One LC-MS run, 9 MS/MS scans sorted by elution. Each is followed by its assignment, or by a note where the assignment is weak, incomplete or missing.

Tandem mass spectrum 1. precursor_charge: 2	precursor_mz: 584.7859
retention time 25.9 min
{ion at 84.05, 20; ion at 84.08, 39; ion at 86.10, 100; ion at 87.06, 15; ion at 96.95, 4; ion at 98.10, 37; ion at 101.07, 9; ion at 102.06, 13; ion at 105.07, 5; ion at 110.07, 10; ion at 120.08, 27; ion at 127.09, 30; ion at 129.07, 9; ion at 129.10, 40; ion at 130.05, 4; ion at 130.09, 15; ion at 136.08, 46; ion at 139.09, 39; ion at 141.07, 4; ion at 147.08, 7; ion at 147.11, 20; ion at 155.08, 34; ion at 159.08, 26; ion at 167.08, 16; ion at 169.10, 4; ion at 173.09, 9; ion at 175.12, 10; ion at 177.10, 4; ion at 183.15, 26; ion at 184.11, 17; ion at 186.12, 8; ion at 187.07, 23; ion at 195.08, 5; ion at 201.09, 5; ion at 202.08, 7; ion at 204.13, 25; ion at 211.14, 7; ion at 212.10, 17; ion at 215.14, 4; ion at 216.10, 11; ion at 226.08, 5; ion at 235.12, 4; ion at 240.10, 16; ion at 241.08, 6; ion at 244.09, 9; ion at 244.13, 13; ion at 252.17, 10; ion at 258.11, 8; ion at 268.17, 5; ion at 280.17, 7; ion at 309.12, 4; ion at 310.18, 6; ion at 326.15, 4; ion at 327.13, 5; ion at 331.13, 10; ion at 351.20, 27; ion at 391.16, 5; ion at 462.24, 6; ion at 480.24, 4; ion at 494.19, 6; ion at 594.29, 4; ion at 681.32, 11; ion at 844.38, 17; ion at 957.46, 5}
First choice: NPLYSSC[+57.0215]SLK [0.80]
Annotation: {"immonium L/I": 86.10, "immonium Y": 136.08, "y1-H2O": 129.10, "immonium K-NH3": 84.08, "y1": 147.11, "b2": 212.10, "a2": 184.11, "y7": 844.38, "a1": 87.06, "y1-NH3": 130.09, "y6": 681.32, "b2-NH3": 195.08, "y8": 957.46, "y5": 594.29}

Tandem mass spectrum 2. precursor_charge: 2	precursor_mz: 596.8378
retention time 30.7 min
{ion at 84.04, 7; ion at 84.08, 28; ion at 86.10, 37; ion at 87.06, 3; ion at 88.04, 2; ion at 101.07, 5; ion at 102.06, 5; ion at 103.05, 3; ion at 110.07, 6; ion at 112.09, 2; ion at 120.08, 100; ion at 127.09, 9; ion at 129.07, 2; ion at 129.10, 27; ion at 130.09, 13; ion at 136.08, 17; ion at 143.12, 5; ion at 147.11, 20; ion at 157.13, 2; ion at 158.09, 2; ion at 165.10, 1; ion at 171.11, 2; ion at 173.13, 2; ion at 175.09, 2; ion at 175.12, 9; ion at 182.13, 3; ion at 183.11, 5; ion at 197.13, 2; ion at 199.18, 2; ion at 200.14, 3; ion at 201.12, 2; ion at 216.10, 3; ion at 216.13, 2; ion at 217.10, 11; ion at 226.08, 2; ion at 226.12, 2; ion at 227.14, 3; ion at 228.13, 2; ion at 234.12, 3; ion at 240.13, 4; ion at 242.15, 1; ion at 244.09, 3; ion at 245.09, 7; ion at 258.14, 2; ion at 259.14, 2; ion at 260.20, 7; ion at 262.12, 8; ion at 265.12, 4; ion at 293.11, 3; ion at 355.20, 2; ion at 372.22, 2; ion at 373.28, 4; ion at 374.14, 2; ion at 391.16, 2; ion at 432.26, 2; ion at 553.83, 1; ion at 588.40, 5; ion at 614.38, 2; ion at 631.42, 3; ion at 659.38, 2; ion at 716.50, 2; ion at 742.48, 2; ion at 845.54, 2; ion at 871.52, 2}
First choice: unassigned

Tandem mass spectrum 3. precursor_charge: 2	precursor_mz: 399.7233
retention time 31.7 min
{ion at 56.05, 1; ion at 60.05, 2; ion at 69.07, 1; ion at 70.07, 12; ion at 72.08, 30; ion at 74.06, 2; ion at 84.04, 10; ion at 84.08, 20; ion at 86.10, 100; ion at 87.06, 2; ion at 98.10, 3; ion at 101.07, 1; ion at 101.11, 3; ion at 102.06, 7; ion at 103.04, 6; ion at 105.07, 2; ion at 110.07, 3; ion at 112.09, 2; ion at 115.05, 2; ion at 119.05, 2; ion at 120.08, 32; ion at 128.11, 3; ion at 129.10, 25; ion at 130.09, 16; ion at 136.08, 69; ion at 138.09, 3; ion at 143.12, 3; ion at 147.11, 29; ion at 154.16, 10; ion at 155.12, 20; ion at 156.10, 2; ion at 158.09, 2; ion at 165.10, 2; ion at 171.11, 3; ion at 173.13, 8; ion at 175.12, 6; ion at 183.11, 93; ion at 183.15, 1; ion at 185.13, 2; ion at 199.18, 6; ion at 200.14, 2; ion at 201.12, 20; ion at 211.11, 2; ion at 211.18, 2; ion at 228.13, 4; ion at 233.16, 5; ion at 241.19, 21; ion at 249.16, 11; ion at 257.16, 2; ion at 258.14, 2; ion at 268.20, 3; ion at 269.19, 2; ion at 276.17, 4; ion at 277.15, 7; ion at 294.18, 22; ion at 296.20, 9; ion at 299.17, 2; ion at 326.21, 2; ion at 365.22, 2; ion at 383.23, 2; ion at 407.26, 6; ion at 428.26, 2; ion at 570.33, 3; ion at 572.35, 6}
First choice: not identified

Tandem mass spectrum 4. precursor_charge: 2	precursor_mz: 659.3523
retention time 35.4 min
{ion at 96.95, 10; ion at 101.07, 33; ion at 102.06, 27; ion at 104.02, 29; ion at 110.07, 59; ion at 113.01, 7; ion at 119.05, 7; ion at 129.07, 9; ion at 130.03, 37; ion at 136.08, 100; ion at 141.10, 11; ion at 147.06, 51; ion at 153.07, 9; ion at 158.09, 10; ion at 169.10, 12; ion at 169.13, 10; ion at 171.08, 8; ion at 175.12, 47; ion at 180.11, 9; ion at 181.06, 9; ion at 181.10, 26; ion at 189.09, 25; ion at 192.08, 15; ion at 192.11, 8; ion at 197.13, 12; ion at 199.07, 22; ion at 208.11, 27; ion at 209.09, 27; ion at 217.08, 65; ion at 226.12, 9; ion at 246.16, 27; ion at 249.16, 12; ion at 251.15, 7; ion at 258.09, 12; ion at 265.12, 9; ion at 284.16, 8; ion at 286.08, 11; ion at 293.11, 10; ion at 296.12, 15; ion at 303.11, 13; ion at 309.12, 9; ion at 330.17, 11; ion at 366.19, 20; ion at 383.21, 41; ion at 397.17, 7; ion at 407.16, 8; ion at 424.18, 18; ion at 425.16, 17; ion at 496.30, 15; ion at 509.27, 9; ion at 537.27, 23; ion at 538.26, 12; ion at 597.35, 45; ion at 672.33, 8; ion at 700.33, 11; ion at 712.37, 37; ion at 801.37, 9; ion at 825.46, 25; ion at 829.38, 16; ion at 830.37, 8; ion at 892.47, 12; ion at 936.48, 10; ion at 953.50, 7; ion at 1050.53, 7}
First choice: SEIHLNQIHAR [0.55]
Annotation: {"b2": 217.08, "immonium H": 110.07, "y1": 175.12, "y3": 383.21, "immonium Q": 101.07, "immonium E": 102.06, "y2": 246.16, "a2": 189.09, "b2-H2O": 199.07, "y3-NH3": 366.19, "y4": 496.30, "b3": 330.17, "y1-NH3": 158.09}

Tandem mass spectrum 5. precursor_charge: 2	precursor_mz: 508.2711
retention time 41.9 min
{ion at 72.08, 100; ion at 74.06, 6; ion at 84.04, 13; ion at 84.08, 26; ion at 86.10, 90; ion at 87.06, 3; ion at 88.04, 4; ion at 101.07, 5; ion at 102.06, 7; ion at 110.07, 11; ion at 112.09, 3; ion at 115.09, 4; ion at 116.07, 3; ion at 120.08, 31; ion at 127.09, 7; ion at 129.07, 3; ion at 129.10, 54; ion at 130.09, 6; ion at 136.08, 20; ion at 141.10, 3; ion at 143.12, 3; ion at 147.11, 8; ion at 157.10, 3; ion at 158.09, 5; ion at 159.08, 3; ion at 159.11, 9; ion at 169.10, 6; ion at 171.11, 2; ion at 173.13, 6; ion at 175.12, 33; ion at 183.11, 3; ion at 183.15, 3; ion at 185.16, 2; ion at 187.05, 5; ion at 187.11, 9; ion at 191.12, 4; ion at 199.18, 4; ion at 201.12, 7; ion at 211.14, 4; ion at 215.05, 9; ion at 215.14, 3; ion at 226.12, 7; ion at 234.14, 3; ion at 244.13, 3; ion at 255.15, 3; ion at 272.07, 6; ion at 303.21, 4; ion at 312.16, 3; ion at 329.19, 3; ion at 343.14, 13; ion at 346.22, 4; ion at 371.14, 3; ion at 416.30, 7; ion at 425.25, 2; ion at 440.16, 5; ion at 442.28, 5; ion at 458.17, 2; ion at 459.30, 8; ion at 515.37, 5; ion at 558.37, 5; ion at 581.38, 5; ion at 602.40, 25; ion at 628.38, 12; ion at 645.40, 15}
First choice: not identified

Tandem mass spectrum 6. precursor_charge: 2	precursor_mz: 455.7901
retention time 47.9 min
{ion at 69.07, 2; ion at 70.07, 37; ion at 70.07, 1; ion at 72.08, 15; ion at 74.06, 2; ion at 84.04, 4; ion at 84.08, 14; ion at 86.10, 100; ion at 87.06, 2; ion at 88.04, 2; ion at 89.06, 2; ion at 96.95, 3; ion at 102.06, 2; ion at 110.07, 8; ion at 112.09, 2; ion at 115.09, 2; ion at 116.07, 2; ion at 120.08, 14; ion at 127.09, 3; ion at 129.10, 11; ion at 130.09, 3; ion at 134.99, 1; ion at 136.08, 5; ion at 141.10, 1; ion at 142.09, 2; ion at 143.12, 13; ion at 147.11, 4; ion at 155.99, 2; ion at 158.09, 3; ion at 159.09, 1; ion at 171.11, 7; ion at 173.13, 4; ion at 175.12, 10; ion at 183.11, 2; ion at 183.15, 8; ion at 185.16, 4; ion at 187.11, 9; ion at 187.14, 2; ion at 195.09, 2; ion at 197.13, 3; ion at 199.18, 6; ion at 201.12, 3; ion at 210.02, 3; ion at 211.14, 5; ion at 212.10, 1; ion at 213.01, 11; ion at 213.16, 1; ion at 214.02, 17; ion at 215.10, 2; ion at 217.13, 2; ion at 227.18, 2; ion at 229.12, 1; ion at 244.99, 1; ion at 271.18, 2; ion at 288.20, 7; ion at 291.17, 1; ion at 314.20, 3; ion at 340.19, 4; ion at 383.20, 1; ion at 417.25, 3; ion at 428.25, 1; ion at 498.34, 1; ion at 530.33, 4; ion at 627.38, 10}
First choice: GLLPLEIR [0.85]
Annotation: {"immonium L/I": 86.10, "immonium P": 70.07, "a2": 143.12, "y5": 627.38, "y1": 175.12, "int LP-CO": 183.15, "y2": 288.20, "b2": 171.11, "int LL-CO": 199.18, "int LP": 211.14, "y4": 530.33, "immonium E-H2O": 84.04, "int PLE": 340.19, "y1-NH3": 158.09, "y5²⁺": 314.20, "y3": 417.25, "immonium R-NH3": 112.09, "int LL": 227.18, "immonium E": 102.06, "y2-NH3": 271.18}

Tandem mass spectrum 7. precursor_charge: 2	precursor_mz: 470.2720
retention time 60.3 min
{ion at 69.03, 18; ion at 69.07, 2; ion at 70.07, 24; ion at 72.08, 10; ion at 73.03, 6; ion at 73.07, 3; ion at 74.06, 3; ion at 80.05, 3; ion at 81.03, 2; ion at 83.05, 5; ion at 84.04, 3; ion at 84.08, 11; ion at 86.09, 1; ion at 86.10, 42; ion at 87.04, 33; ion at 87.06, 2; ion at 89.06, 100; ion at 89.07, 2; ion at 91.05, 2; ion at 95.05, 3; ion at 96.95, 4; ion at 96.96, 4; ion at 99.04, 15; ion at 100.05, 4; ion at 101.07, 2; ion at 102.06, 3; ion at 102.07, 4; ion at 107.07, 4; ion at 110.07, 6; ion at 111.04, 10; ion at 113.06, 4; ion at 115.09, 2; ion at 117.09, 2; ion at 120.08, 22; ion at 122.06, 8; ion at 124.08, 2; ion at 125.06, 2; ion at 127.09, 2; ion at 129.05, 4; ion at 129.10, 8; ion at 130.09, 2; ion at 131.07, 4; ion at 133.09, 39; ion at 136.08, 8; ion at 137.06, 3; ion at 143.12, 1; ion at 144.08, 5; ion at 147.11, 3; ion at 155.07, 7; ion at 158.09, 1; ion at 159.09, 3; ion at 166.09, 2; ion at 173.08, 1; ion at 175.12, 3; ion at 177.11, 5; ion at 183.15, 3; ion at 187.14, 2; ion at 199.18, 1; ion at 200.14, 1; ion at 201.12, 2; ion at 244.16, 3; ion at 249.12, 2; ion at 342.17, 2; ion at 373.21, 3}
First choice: no peptide assigned

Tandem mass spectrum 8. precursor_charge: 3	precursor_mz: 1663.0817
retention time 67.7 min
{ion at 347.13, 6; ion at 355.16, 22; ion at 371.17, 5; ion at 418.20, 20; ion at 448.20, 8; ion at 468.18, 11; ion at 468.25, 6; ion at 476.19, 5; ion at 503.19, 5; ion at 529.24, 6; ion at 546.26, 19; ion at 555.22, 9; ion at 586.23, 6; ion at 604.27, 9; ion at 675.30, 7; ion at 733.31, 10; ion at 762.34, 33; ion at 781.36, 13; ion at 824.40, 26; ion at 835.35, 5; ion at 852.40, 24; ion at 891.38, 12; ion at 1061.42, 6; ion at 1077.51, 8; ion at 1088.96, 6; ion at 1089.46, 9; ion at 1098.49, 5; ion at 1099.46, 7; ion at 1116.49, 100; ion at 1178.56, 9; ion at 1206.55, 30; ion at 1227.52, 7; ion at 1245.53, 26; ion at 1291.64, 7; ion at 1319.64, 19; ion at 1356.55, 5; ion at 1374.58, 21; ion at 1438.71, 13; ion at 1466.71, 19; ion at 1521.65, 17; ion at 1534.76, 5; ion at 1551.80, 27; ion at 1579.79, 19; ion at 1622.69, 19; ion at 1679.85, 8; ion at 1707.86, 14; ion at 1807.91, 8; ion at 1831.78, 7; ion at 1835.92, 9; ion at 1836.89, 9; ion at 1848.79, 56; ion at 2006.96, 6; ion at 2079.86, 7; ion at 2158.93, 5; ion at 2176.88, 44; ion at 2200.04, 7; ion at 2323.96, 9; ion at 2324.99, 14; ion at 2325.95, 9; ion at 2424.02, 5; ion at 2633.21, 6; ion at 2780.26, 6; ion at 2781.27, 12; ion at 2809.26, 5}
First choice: unassigned

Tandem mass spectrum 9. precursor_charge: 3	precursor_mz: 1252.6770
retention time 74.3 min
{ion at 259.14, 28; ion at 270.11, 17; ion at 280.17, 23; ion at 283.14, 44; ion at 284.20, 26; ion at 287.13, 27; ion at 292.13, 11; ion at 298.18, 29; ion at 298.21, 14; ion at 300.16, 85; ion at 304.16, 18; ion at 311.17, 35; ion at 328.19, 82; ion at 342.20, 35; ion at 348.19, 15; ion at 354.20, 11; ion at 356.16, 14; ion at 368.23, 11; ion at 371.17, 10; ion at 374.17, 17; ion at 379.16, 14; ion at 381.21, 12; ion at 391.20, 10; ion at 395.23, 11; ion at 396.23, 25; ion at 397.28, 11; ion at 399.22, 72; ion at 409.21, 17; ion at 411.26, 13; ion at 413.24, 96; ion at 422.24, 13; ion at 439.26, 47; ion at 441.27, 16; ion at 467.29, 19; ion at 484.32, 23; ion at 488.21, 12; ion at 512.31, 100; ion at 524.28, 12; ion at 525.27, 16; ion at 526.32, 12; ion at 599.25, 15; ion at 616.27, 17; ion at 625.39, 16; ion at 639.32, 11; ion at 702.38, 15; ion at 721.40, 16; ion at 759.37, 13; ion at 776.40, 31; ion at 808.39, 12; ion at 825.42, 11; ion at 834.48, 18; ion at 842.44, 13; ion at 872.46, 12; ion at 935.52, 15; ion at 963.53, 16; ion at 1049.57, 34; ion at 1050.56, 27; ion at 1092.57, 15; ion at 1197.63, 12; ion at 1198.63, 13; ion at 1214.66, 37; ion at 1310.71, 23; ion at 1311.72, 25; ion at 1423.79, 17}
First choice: none found

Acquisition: The peptides result from digestion with trypsin. MS2 fragmentation method: HCD.